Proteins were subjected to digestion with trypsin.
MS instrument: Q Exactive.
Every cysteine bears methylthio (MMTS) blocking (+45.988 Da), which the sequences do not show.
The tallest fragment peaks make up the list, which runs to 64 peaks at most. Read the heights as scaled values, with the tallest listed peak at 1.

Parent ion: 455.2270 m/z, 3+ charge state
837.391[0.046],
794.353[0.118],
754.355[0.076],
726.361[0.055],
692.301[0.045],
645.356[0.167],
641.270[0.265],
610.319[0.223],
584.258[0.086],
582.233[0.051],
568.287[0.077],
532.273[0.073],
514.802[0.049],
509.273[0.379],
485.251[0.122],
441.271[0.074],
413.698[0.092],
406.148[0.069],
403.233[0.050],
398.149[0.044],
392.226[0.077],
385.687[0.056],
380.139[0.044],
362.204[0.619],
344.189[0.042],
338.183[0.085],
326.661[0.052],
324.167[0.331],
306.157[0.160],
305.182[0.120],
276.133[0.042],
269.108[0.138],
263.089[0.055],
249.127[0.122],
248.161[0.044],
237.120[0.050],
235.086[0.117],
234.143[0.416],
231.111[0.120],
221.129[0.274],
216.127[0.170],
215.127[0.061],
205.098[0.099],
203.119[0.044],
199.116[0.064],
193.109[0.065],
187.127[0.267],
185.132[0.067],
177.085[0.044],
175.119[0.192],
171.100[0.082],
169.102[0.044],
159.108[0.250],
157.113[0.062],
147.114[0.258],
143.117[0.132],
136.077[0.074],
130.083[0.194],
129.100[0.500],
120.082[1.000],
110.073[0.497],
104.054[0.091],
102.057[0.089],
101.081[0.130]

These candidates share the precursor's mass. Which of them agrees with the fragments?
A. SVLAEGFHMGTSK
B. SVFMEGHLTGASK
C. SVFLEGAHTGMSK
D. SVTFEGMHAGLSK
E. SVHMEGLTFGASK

SVHMEGLTFGASK, candidate E.

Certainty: 99%
Ions assigned: 104.05 [imm. M] | 110.07 [imm. H] | 120.08 [imm. F] | 147.11 [y1] | 205.10 [int(FG)] | 234.14 [y2] | 269.11 [int(HM)] | 276.13 [int(FGA)] | 305.18 [y3] | 306.16 [b3-H2O] | 324.17 [b3] | 344.19 [y4-H2O] | 362.20 [y4] | 380.14 [int(HME-H2O)] | 398.15 [int(HME)] | 509.27 [y5] | 584.26 [b5] | 610.32 [y6] | 641.27 [b6] | 726.36 [a7] | 754.36 [b7] | 837.39 [b8-H2O]